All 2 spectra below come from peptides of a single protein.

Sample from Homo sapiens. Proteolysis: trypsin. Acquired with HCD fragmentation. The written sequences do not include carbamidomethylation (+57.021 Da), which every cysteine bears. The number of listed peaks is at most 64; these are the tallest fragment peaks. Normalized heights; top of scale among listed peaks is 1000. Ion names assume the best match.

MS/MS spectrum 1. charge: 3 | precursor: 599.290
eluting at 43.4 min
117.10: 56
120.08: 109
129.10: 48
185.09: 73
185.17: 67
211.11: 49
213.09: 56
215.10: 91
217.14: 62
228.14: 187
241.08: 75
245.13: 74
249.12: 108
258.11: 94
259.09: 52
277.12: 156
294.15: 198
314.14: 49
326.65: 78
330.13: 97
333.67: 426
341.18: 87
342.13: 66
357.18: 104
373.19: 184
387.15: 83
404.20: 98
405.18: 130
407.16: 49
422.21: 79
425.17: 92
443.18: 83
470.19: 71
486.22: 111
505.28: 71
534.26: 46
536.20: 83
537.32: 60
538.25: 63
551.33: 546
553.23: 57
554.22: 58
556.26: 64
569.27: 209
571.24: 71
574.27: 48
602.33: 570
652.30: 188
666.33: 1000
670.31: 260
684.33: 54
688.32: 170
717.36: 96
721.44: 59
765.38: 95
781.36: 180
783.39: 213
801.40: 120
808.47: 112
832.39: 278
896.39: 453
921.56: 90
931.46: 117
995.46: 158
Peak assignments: y5 at 666.33; y5-CH4SO at 602.33; y7 at 896.39; y5++ at 333.67; y7-CH4SO at 832.39; b6-H2O at 670.31; b7-H2O at 783.39; y4 at 569.27; y2 at 294.15; b2 at 228.14; int. PFQ at 373.19; y6 at 781.36; b6 at 688.32; y8 at 995.46; y2-NH3 at 277.12; y3-NH3 at 405.18; b7 at 801.40; y8-CH4SO at 931.46; b4 at 486.22; imm(F) at 120.08; b3 at 357.18; y3-H2O at 404.20; int. VDD at 330.13; y6-CH4SO at 717.36; int. QE at 258.11; int. VD at 215.10; int. QEE at 387.15; y3 at 422.21; int. EE-H2O at 241.08; int. PF at 245.13; int. DP-CO at 185.09; y4-CH4SO at 505.28; int. PF-CO at 217.14; int. DP at 213.09; int. EE at 259.09; b2-NH3 at 211.11; y1-H2O at 129.10
Leading candidate: VQEETTLVDDPFQM[+15.9949]K
Confidence: very high, 99%

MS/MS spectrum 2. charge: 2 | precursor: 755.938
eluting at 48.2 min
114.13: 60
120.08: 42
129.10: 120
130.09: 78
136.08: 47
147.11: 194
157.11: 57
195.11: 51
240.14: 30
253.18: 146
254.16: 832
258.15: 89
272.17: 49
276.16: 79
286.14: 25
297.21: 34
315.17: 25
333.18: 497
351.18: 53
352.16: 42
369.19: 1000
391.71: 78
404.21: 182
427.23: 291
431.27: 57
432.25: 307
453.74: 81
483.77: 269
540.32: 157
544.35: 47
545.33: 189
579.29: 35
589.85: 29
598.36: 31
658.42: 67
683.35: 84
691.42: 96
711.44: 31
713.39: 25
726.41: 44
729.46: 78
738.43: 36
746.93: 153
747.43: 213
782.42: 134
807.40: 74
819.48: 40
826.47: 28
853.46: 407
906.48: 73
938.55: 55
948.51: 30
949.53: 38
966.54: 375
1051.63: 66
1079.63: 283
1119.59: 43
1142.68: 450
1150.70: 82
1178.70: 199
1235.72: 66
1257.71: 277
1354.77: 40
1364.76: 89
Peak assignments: b3 at 369.19; b2 at 254.16; y3 at 333.18; y12 at 1142.68; b9 at 853.46; b10 at 966.54; y4 at 432.25; b9++ at 427.23; b11 at 1079.63; y13 at 1257.71; b10++ at 483.77; precursor-NH3++ at 747.43; b12 at 1178.70; y1 at 147.11; y5 at 545.33; b11++ at 540.32; precursor-H2O++ at 746.93; b8 at 782.42; y1-H2O at 129.10; y2-H2O at 258.15; b14 at 1364.76; b7 at 683.35; a12 at 1150.70; y2 at 276.16; y7 at 729.46; y1-NH3 at 130.09; b8++ at 391.71; y6 at 658.42; a11 at 1051.63; b13 at 1235.72; a10 at 938.55; b3-H2O at 351.18; b3-NH3 at 352.16; y14 at 1354.77; y7-H2O at 711.44; b12++ at 589.85; y3-H2O at 315.17; int. VGE at 286.14
Leading candidate: RPN[+0.9840]GVSAVALLVGEK
Confidence: very high, 99%

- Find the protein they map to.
  Splicing factor C9orf78 (C9orf78, Q9NZ63).

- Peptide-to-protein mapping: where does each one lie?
  RPNGVSAVALLVGEK (43-57), VQEETTLVDDPFQMK (58-72).

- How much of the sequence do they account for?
  Residue count: 30 covered of 289 total (10%).